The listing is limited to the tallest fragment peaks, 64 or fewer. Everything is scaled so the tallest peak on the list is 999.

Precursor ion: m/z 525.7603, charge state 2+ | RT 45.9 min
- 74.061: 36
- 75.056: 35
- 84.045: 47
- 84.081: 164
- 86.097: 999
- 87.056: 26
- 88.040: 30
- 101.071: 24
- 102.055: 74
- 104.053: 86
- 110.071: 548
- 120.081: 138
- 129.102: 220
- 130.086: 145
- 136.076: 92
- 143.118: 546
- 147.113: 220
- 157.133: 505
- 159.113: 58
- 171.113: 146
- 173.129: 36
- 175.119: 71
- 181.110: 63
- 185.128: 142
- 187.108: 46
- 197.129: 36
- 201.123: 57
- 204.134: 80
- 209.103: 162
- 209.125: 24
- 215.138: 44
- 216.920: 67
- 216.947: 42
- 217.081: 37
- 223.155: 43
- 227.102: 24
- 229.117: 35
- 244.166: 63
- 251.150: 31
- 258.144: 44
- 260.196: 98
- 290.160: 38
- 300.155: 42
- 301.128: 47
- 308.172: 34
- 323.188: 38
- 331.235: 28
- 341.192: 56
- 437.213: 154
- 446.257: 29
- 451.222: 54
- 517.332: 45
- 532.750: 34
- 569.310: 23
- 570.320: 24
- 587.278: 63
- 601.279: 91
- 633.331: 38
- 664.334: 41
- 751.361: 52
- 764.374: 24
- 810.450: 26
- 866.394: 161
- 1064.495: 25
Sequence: ALDSSMDAIK (confidence 99%)
Modifications: none | Mass error: -0.3 ppm | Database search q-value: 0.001 | Measured neutral mass: 1049.506 Da
Assignments: immonium K-NH3 = 84.081, immonium L/I = 86.097, immonium D = 88.040, immonium M = 104.053, y1-H2O = 129.102, y1-NH3 = 130.086, y1 = 147.113, a2 = 157.133, b2 = 185.128, y2 = 260.196, b3 = 300.155, y3 = 331.235, y4 = 446.257, y6 = 664.334, y7 = 751.361, y8 = 866.394

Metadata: Cleavage enzyme: trypsin. Acquisition details: instrument Q Exactive HF-X, fragmentation HCD.